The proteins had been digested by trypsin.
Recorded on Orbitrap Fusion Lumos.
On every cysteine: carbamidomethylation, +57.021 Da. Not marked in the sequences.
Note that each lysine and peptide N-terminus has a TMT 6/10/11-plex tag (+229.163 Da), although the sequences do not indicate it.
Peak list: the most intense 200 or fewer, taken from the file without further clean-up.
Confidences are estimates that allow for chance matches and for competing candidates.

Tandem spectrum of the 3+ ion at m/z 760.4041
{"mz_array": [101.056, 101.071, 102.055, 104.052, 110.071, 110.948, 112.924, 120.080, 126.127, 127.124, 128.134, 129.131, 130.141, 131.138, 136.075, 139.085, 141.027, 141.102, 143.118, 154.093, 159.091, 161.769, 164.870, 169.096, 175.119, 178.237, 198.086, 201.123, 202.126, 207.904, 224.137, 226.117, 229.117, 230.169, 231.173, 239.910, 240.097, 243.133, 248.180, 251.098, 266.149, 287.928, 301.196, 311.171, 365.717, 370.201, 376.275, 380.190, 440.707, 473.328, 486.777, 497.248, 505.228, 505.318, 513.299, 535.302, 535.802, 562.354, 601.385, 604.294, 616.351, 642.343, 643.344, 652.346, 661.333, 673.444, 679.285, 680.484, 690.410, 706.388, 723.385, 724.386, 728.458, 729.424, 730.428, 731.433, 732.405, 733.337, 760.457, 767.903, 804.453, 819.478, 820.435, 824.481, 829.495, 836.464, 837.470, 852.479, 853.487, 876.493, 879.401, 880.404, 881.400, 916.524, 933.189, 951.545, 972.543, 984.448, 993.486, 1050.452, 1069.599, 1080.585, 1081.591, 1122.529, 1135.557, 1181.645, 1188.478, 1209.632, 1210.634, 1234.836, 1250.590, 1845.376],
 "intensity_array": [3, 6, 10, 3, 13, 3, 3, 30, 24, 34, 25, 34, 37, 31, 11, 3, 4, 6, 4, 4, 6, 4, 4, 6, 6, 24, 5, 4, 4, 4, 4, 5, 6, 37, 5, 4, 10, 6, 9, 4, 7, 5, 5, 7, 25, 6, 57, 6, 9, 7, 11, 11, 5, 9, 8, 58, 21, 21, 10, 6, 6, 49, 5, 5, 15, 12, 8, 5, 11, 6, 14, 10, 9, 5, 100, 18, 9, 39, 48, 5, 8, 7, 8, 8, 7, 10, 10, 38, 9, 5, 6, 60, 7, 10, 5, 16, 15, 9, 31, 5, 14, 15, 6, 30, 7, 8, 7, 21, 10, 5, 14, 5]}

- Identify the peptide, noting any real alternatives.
  DCVEFIEQLSVPQEK [99%]

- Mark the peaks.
  y_4 730.428, b_5 880.404, y_1 376.275, b_4 733.337, tag ion 230.169, tag reporter 130.141, tag reporter 129.131, tag reporter 127.124, tag reporter 131.138, b_6 993.486, immonium F 120.080, b_7 1122.529, tag reporter 128.134, y_4²⁺ 365.717, tag reporter 126.127, y_4 M+1 731.433, b_8 1250.590, immonium E 102.055, y_6 916.524, y_2 505.318, b_5 M+1 881.400, y_5 829.495, b_3 604.294, y_3-NH3 616.351, immonium Q 101.071, b_2 505.228, tag ion M+1 231.173